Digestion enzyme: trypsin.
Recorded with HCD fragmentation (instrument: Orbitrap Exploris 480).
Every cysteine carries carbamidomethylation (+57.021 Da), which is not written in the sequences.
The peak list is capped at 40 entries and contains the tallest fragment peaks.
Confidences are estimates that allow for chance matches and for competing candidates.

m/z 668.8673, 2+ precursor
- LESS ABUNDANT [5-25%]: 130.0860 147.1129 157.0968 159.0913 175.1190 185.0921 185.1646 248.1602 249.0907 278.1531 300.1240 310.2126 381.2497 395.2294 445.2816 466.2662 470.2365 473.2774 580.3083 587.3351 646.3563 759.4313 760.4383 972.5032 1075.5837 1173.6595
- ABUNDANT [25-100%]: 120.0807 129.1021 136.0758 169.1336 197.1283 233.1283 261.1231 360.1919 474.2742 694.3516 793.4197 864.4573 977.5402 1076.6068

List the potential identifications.
YPVIAVNNAFTK - almost certain, 99%

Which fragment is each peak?
147.1129 y(1)
248.1602 y(2)
395.2294 y(3)
466.2662 y(4)
580.3083 y(5)
694.3516 y(6)
793.4197 y(7)
864.4573 y(8)
977.5402 y(9)
1076.6068 y(10)
1173.6595 y(11)
587.3351 y(11)(2+)
261.1231 b(2)
360.1919 b(3)
473.2774 b(4)
129.1021 y(1)-H2O
130.0860 y(1)-NH3
233.1283 a(2)
445.2816 a(4)
169.1336 internal PV-CO
197.1283 internal PV
310.2126 internal PVI
381.2497 internal PVIA
120.0807 Imm-F
136.0758 Imm-Y